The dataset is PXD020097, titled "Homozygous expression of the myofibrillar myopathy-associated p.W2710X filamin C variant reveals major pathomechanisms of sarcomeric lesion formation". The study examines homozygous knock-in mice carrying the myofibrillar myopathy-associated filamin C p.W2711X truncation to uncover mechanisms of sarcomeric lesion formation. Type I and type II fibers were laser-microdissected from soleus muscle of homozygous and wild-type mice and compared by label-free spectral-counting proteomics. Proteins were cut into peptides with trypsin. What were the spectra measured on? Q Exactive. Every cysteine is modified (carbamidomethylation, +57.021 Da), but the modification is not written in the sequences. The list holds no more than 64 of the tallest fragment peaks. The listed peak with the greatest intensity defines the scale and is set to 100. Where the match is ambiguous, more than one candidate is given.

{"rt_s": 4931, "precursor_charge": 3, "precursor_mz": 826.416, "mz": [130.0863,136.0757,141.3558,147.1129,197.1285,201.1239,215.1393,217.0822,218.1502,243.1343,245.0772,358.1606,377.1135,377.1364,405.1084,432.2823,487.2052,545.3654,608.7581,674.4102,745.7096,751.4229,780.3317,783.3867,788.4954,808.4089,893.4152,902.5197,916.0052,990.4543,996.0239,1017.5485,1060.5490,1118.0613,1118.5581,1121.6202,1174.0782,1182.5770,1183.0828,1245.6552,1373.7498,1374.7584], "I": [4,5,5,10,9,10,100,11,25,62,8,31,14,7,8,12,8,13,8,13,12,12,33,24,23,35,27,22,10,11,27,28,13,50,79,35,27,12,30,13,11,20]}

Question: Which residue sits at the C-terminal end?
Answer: Lysine, K.

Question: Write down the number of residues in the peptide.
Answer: Residues: 21.

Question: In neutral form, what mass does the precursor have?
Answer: (m/z − 1.00728) × 3 = 2476.226 Da.

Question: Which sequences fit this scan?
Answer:
1. LEDECSELKKDIDDLELTLAK, almost certain, 99%

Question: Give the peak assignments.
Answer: 130.0863 [y1-NH3], 147.1129 [y1], 201.1239 [y2-NH3], 215.1393 [a2], 217.0822 [internal SE], 218.1502 [y2], 243.1343 [b2], 245.0772 [internal ED], 358.1606 [b3], 377.1135 [internal ECS], 405.1084 [internal DEC], 432.2823 [y4], 487.2052 [b4], 545.3654 [y5], 674.4102 [y6], 745.7096 [y19 3+], 751.4229 [y13 2+], 893.4152 [b15-H2O 2+], 902.5197 [y8], 916.0052 [y16 2+], 996.0239 [y17 2+], 1017.5485 [y9], 1060.5490 [y18 2+], 1118.0613 [y19 2+], 1118.5581 [y19 2+ 13C], 1174.0782 [y20-NH3 2+], 1182.5770 [y20 2+], 1183.0828 [y20 2+ 13C], 1245.6552 [y11], 1373.7498 [y12]